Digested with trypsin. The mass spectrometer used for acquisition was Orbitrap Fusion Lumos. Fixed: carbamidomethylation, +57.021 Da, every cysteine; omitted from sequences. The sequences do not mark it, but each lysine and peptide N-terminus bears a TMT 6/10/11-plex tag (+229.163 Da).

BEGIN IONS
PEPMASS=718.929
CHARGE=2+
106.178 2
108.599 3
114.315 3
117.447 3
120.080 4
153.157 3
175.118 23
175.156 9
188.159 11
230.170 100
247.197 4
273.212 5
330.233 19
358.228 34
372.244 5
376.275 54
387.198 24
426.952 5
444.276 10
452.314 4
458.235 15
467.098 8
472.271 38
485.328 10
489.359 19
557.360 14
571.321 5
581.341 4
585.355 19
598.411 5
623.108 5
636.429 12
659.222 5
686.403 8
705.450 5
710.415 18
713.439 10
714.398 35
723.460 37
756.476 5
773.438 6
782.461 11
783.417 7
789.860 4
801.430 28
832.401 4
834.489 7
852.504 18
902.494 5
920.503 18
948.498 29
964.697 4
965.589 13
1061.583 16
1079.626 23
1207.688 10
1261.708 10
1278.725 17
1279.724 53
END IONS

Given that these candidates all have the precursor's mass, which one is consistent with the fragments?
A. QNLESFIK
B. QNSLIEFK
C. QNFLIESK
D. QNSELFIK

Pick A, QNLESFIK. Per candidate, the matched b and y ions number 14 for A, 6 for B, 6 for C and 10 for D.

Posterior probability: 0.99
Assignments: 120.080 = imm F, 230.170 = tag ion, 330.233 = a1, 358.228 = b1, 376.275 = y1, 444.276 = a2, 472.271 = b2, 489.359 = y2, 557.360 = a3, 585.355 = b3, 636.429 = y3, 686.403 = a4, 705.450 = y4-H2O, 710.415 = precursor-NH3++, 714.398 = b4, 723.460 = y4, 773.438 = a5, 783.417 = b5-H2O, 801.430 = b5, 834.489 = y5-H2O, 852.504 = y5, 920.503 = a6, 948.498 = b6, 965.589 = y6, 1061.583 = b7, 1079.626 = y7